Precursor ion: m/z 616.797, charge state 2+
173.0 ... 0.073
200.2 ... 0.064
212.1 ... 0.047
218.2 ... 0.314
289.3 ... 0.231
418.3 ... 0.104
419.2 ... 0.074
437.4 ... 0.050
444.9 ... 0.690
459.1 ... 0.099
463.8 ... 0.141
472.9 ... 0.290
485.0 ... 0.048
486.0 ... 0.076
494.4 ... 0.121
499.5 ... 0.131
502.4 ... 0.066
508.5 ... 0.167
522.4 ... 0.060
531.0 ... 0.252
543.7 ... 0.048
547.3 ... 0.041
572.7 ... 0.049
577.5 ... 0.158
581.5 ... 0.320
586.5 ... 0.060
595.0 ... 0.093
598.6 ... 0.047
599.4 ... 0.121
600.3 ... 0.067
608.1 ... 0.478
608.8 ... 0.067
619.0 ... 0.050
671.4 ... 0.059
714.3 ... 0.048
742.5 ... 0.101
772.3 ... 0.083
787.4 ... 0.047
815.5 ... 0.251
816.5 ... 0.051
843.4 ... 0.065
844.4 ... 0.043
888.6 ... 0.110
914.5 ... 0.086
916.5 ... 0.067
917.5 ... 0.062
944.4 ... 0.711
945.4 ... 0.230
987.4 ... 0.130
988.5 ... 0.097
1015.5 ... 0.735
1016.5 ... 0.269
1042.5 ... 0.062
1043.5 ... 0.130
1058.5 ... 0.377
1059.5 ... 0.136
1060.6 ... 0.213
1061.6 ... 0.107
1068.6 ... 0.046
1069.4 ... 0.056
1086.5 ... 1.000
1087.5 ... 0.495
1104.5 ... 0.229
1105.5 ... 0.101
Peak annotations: 173.0 [b2], 200.2 [y2-H2O], 212.1 [b3-H2O], 218.2 [y2], 289.3 [y3], 418.3 [y4], 444.9 [y8(2+)], 472.9 [b9(2+)], 502.4 [y9(2+)], 508.5 [b10(2+)], 531.0 [y10(2+)], 547.3 [y5], 581.5 [y11(2+)], 608.1 [prec-H2O(2+)], 787.4 [a8], 815.5 [b8], 816.5 [b8 M+1], 888.6 [y8], 916.5 [a9], 944.4 [b9], 945.4 [b9 M+1], 1015.5 [b10], 1016.5 [b10 M+1], 1042.5 [y10-H2O], 1043.5 [y10-NH3], 1060.6 [y10], 1061.6 [y10 M+1], 1068.6 [b11-H2O], 1086.5 [b11], 1087.5 [b11 M+1]
Best hit: ATGDNRAEEAAK (confident, 99%)
Mods: none
Calculated mass: 1231.5793 Da
Bond coverage: 9 of 11
Neutral mass: 1231.579 Da

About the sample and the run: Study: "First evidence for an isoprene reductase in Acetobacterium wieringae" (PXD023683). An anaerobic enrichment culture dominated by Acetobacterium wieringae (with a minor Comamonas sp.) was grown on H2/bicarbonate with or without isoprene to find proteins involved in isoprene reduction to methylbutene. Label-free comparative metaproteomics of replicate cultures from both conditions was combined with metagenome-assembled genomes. Experimental condition: organism: enrichment culture (Acetobacterium wieringae and Comamonas sp.); material: cells; medium: H2/bicarbonate minimal medium; treatment: isoprene; time: 10 days. Proteolysis: trypsin. Recorded with HCD fragmentation (instrument: Orbitrap Fusion Lumos). Expect fragment mass errors of up to 0.5 m/z.